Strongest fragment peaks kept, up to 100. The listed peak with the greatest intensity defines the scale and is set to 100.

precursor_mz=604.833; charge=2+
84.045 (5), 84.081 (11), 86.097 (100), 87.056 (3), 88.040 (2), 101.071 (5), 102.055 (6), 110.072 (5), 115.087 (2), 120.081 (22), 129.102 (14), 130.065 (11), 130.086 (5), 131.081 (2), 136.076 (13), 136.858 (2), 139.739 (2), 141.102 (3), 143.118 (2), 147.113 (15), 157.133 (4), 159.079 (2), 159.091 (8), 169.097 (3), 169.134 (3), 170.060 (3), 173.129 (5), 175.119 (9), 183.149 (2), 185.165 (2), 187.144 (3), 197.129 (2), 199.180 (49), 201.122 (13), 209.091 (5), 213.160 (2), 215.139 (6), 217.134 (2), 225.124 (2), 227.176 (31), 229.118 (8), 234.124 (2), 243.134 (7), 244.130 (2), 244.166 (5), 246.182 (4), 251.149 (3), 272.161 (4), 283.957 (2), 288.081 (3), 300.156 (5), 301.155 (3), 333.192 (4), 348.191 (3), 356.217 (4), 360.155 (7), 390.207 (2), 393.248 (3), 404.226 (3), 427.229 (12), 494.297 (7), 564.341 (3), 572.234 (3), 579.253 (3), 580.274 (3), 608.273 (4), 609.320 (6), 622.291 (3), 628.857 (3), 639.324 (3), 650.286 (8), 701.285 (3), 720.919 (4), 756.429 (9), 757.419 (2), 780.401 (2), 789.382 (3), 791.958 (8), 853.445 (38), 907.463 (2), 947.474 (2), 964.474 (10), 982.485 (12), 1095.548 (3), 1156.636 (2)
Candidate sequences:
1. ILEPFDTFVK (secure)
Calculated mass: 1207.6489 Da
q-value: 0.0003
Neutral mass: 1207.651 Da
Residues the ladder does not order: P4-F5
Fragment assignments:
84.045	E-H2O immonium
84.081	K-NH3 immonium
86.097	L/I immonium
88.040	D immonium
102.055	E immonium
120.081	F immonium
129.102	y_1-H2O
130.086	y_1-NH3
147.113	y_1
199.180	a_2
215.139	internal LE-CO
225.124	internal LE-H2O
227.176	b_2
243.134	internal LE
246.182	y_2
348.191	internal TFV
356.217	b_3
360.155	internal PFD
393.248	y_3
427.229	y_7^2
494.297	y_4
608.273	internal PFDTF
609.320	y_5
853.445	y_7
964.474	y_8-H2O
982.485	y_8

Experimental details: This sample is of Arabidopsis thaliana origin. Enzymatic digestion was performed using trypsin. The peptides were measured on Q Exactive Plus.